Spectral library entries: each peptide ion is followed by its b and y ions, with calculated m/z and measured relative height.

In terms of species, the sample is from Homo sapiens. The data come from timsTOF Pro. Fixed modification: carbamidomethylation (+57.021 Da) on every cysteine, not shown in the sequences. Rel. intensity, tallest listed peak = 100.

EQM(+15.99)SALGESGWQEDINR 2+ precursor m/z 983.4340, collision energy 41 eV
258.108 53 b2
289.162 37 y2
402.246 18 y3
405.144 30 b3
492.176 18 b4
517.273 100 y4
563.213 54 b5
646.315 45 y5
676.297 57 b6
733.319 31 b7
774.374 22 y6
862.361 60 b8
949.393 22 b9
960.453 26 y7
1017.475 36 y8
1104.507 24 y9
1233.549 18 y10
1290.571 48 y11
1320.552 7 b12
1403.655 30 y12

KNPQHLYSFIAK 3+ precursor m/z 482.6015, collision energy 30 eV
218.150 24 y2
243.145 49 b2
303.161 34 b5 2+
331.234 96 y3
340.198 11 b3
359.703 61 b6 2+
441.235 42 b7 2+
468.257 56 b4
478.302 46 y4
484.751 71 b8 2+
553.803 62 y9 2+
558.285 56 b9 2+
565.334 57 y5
602.330 61 y10 2+
605.315 56 b5
718.399 40 b6
728.398 100 y6
841.482 9 y7
881.463 16 b7
968.495 31 b8
978.541 34 y8
1115.563 14 b9

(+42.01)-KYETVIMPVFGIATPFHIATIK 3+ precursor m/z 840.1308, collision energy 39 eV
260.197 20 y2
361.245 21 y3
432.282 18 y4
454.233 76 b7 2+
463.777 53 y8 2+
502.760 38 b8 2+
514.300 18 y9 2+
545.366 33 y5
552.294 25 b9 2+
606.361 15 y11 2+
625.828 17 b10 2+
634.872 26 y12 2+
654.339 31 b11 2+
663.335 12 b5
682.425 43 y6
708.406 22 y13 2+
710.881 26 b12 2+
746.399 9 b13 2+
757.940 28 y14 2+
796.923 8 b14 2+
806.466 18 y15 2+
829.493 14 y7
907.459 100 b7
926.546 16 y8
928.529 18 y17 2+
1004.512 11 b8
1027.594 8 y9
1028.587 22 y19 2+
1044.055 23 b18 2+
1098.631 22 y10
1103.581 34 b9
1186.640 7 b21 2+
1211.715 9 y11
1268.736 16 y12
1415.805 9 y13
1420.755 4 b12
1491.792 5 b13
1611.926 8 y15

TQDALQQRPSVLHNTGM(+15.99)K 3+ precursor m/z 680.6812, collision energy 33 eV
230.114 52 b2
345.140 38 b3
416.178 52 b4
452.217 42 y4
529.262 44 b5
566.260 61 y5
628.332 55 y11 2+
657.320 29 b6
692.362 86 y12 2+
703.319 29 y6
737.892 40 b13 2+
756.391 100 y13 2+
785.379 31 b7
812.933 9 y14 2+
816.403 25 y7
848.452 54 y15 2+
873.948 93 b16 2+
905.965 84 y16 2+
915.472 19 y8
969.994 43 y17 2+
1099.556 19 y10
1125.565 37 b10

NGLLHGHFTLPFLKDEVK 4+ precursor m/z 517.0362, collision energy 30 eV
246.181 69 y2
285.156 82 b3
375.224 28 y3
488.279 100 y8 2+
490.251 54 y4
592.320 49 b6
618.346 32 y5
731.430 15 y6
878.498 40 y7
975.551 79 y8

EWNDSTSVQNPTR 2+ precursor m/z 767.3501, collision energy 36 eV
316.129 36 b2
373.219 58 y3
430.172 30 b3
487.262 26 y4
545.199 12 b4
615.321 44 y5
632.231 14 b5
714.389 35 y6
733.279 12 b6
801.421 100 y7
902.469 39 y8
919.379 15 b8
989.501 32 y9
1047.438 6 b9
1104.528 7 y10
1218.571 31 y11

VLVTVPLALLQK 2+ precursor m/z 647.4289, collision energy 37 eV
213.160 31 b2
275.171 16 y2
312.228 42 b3
388.255 20 y3
413.276 16 b4
501.340 24 y4
512.344 13 b5
572.377 39 y5
609.397 5 b6
685.461 11 y6
782.513 100 y7
881.582 11 y8
982.630 15 y9
1081.698 15 y10
1147.745 5 b11
1194.782 4 y11

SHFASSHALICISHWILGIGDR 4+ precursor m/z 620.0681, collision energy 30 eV
225.098 31 b2
347.167 33 y3
372.167 35 b3
377.667 60 b7 2+
413.186 33 b8 2+
443.204 49 b4
460.251 32 y4
469.728 63 b9 2+
517.273 68 y5
530.236 20 b5
533.793 31 y9 2+
577.309 33 y10 2+
606.285 35 b11 2+
617.268 18 b6
630.357 100 y6
662.827 38 b12 2+
706.343 31 b13 2+
713.867 25 y12 2+
743.441 62 y7
770.409 25 y13 2+
774.872 37 b14 2+
825.364 26 b8
826.951 46 y14 2+
862.469 24 y15 2+
929.520 15 y8
930.999 31 y16 2+
974.515 30 y17 2+
1066.579 13 y9
1211.563 22 b11
1411.679 19 b13

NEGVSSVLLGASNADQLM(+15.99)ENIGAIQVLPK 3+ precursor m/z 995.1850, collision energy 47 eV
244.093 30 b2
244.166 56 y2
301.114 56 b3
357.250 45 y3
400.183 39 b4
413.263 32 y8 2+
456.318 68 y4
487.215 21 b5
574.247 39 b6
584.377 43 y5
673.315 27 b7
697.461 34 y6
721.408 41 y13 2+
768.498 20 y7
785.437 52 y14 2+
786.399 41 b8
825.519 100 y8
899.483 40 b9
938.603 27 y9
956.505 33 b10
1027.542 35 b11
1043.036 52 y20 2+
1052.646 37 y10
1099.578 33 y21 2+
1114.574 31 b12
1156.120 46 y22 2+
1181.689 59 y11
1299.654 20 b14
1328.724 31 y12
1441.808 18 y13

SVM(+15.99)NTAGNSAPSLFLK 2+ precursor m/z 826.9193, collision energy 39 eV
334.143 49 b3
407.265 75 y3
448.186 43 b4
520.349 9 y4
549.234 89 b5
607.381 10 y5
620.271 9 b6
677.292 64 b7
704.434 45 y6
775.471 41 y7
791.335 24 b8
862.503 100 y8
976.546 22 y9
1033.568 34 y10
1104.605 37 y11
1205.652 20 y12
1319.695 10 y13
1393.642 8 b14
1466.731 26 y14

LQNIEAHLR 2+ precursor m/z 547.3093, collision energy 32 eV
242.150 41 b2
288.203 39 y2
356.193 27 b3
425.262 73 y3
469.277 31 b4
496.299 70 y4
625.342 100 y5
738.426 84 y6
852.469 86 y7
980.527 31 y8

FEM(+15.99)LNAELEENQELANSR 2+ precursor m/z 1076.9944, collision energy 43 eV
262.151 50 y2
277.118 59 b2
376.194 48 y3
424.154 100 b3
447.231 54 y4
537.238 50 b4
560.315 45 y5
651.281 50 b5
689.358 38 y6
722.318 39 b6
817.416 41 y7
851.360 56 b7
931.459 23 y8
964.444 47 b8
1060.502 70 y9
1093.487 20 b9
1189.544 38 y10
1222.530 55 b10
1302.628 19 y11
1431.671 35 y12
1616.751 17 y14

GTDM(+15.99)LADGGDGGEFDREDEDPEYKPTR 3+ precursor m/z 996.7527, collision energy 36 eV
373.219 66 y3
421.139 19 b4
445.740 100 y7 2+
534.223 21 b5
605.260 12 b6
689.810 56 y11 2+
949.357 23 b10
992.379 45 b19 2+
1020.451 45 y17 2+
1106.475 45 y19 2+
1134.986 39 y20 2+
1162.940 20 b22 2+
1192.499 72 y21 2+